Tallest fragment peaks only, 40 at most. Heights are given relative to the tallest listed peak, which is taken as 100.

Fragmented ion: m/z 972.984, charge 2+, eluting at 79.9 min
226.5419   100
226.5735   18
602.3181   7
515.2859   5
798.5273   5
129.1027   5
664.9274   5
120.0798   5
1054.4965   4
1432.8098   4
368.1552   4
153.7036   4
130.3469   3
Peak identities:
mz,ion
120.08,immonium F
129.10,y1-H2O
515.29,y5
602.32,y6
1054.50,b9
Putative IDs:
  ITETFAEVYFAASPAEAK (possible, 60%)
  something unlisted (possible, 40%)

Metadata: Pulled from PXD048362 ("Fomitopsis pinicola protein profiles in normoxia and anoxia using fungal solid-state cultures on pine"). The material is from Fomitopsis pinicola. Digestion was done with trypsin. Instrument used: Orbitrap Exploris 480.